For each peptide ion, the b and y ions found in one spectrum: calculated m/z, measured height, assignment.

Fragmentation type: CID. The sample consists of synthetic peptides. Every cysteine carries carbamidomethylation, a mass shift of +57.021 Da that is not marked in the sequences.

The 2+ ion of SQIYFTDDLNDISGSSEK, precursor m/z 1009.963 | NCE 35
329.182 / 11 b(3)
363.187 / 9 y(3)
450.219 / 5 y(4)
492.245 / 12 b(4)
507.241 / 25 y(5)
525.259 / 2 y(10)++
594.273 / 82 y(6)
639.314 / 19 b(5)
640.286 / 7 y(12)++
690.810 / 2 y(13)++
707.357 / 22 y(7)
740.361 / 12 b(6)
764.344 / 6 y(14)++
822.384 / 32 y(8)
845.876 / 21 y(15)++
855.388 / 10 b(7)
902.418 / 43 y(16)++
936.427 / 59 y(9)
966.447 / 4 y(17)++
970.415 / 17 b(8)
1049.511 / 25 y(10)
1083.499 / 21 b(9)
1164.538 / 36 y(11)
1197.542 / 11 b(10)
1279.565 / 60 y(12)
1312.569 / 15 b(11)
1380.613 / 100 y(13)
1425.653 / 34 b(12)
1512.685 / 9 b(13)
1527.681 / 76 y(14)
1569.707 / 2 b(14)
1656.739 / 7 b(15)
1690.744 / 50 y(15)
1743.771 / 2 b(16)
1803.828 / 9 y(16)
1872.813 / 5 b(17)

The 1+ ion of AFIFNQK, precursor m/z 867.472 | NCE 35
275.171 / 7 y(2)
332.197 / 22 b(3)
389.214 / 45 y(3)
479.265 / 11 b(4)
536.283 / 100 y(4)
593.308 / 20 b(5)
649.367 / 69 y(5)
721.367 / 51 b(6)
796.435 / 7 y(6)

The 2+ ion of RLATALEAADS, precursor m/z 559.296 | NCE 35
221.077 / 13 y(2)
270.192 / 3 b(2)
292.114 / 4 y(3)
313.703 / 1 b(6)++
341.230 / 5 b(3)
363.151 / 10 y(4)
378.224 / 8 b(7)++
413.743 / 56 b(8)++
442.277 / 5 b(4)
449.261 / 43 b(9)++
492.194 / 16 y(5)
506.775 / 100 b(10)++
513.314 / 10 b(5)
605.278 / 3 y(6)
626.398 / 25 b(6)
676.315 / 4 y(7)
755.441 / 46 b(7)
777.362 / 3 y(8)
826.478 / 25 b(8)
848.400 / 2 y(9)
897.515 / 51 b(9)
1012.542 / 3 b(10)

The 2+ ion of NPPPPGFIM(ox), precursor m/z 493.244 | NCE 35
166.053 / 45 y(1)
212.103 / 4 b(2)
279.137 / 30 y(2)
309.156 / 3 b(3)
406.208 / 7 b(4)
426.206 / 11 y(3)
483.227 / 1 y(4)
503.261 / 2 b(5)
560.283 / 6 b(6)
580.280 / 8 y(5)
677.333 / 3 y(6)
707.351 / 31 b(7)
774.385 / 10 y(7)
820.435 / 100 b(8)
871.438 / 1 y(8)

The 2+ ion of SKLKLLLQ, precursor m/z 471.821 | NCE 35
147.076 / 28 y(1)
216.134 / 30 b(2)
260.160 / 24 y(2)
329.218 / 14 b(3)
342.244 / 2 b(6)++
373.245 / 5 y(3)
398.786 / 10 b(7)++
428.305 / 10 y(7)++
457.313 / 15 b(4)
486.329 / 8 y(4)
570.397 / 11 b(5)
614.424 / 30 y(5)
683.481 / 30 b(6)
727.508 / 100 y(6)
796.565 / 78 b(7)

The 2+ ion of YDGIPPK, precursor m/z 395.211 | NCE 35
147.113 / 2 y(1)
244.166 / 5 y(2)
279.098 / 35 b(2)
336.119 / 7 b(3)
341.218 / 100 y(3)
449.203 / 39 b(4)
454.302 / 2 y(4)
511.324 / 58 y(5)
546.256 / 2 b(5)
626.351 / 12 y(6)
643.309 / 1 b(6)

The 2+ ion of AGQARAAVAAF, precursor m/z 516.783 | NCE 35
166.086 / 12 y(1)
237.123 / 14 y(2)
257.124 / 1 b(3)
308.160 / 13 y(3)
313.672 / 2 b(7)++
328.162 / 2 b(4)
363.206 / 4 b(8)++
398.725 / 54 b(9)++
407.229 / 9 y(4)
434.243 / 100 b(10)++
452.754 / 4 y(9)++
478.266 / 6 y(5)
481.264 / 3 y(10)++
484.263 / 6 b(5)
549.303 / 1 y(6)
555.300 / 3 b(6)
626.337 / 17 b(7)
705.404 / 2 y(7)
725.405 / 45 b(8)
776.441 / 2 y(8)
796.442 / 36 b(9)
867.480 / 24 b(10)

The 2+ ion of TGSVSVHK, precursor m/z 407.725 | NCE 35
147.113 / 40 y(1)
159.076 / 46 b(2)
235.640 / 2 y(4)++
246.108 / 29 b(3)
284.172 / 23 y(2)
285.174 / 8 y(5)++
328.690 / 81 y(6)++
345.177 / 10 b(4)
357.201 / 73 y(7)++
383.240 / 19 y(3)
432.209 / 6 b(5)
470.272 / 100 y(4)
531.277 / 6 b(6)
569.341 / 60 y(5)
656.373 / 77 y(6)
668.336 / 42 b(7)
713.394 / 19 y(7)

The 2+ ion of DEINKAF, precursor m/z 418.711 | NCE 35
166.086 / 35 y(1)
237.123 / 5 y(2)
245.077 / 75 b(2)
296.676 / 2 y(5)++
336.172 / 4 b(6)++
358.161 / 22 b(3)
365.218 / 8 y(3)
472.204 / 3 b(4)
479.261 / 49 y(4)
592.345 / 100 y(5)
600.299 / 11 b(5)
671.336 / 58 b(6)

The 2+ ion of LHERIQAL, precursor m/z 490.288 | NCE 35
203.139 / 4 y(2)
251.150 / 41 b(2)
331.198 / 2 y(3)
380.193 / 9 b(3)
389.222 / 57 b(6)++
424.741 / 100 b(7)++
433.746 / 86 y(7)++
444.282 / 1 y(4)
536.294 / 3 b(4)
600.383 / 10 y(5)
649.378 / 8 b(5)
729.425 / 71 y(6)
777.437 / 13 b(6)
848.474 / 4 b(7)
866.484 / 2 y(7)

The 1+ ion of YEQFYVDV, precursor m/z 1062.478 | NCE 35
421.172 / 6 b(3)
568.240 / 11 b(4)
642.313 / 5 y(5)
731.304 / 37 b(5)
770.372 / 9 y(6)
830.372 / 100 b(6)
945.399 / 67 b(7)